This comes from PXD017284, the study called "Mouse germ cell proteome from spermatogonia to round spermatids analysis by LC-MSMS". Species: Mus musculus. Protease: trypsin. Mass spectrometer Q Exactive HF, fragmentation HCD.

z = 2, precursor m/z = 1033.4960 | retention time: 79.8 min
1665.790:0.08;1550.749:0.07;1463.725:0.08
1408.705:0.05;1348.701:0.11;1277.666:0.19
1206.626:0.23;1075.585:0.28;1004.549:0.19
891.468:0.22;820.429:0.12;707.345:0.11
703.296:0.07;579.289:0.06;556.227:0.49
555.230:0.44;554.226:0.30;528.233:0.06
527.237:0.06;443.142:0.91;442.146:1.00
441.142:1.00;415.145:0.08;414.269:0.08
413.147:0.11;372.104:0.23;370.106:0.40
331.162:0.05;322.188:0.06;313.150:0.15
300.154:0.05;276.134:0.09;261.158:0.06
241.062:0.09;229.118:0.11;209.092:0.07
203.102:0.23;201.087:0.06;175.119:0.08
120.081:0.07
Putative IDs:
- LDATDSDAAMALALQQEFR 99%
Theoretical neutral mass: 2064.9786 Da | Mass error: -0.6 ppm | Bonds covered: 16 of 18 | Protein match: Structure-specific endonuclease subunit SLX4 (Slx4, Q6P1D7) | Position in protein: 83-101 | Precursor neutral mass: 2064.977 Da | Residues the ladder does not order: L1-D2, Q16-E17
Assigned peaks: imm. F = 120.081 | y1 = 175.119 | b2 = 229.118 | b3 = 300.154 | y2 = 322.188 | y4 = 579.289 | y5 = 707.345 | y6 = 820.429 | y7 = 891.468 | y8 = 1004.549 | y9 = 1075.585 | y10 = 1206.626 | y11 = 1277.666 | y12 = 1348.701 | y13 = 1463.725 | y14 = 1550.749 | y15 = 1665.790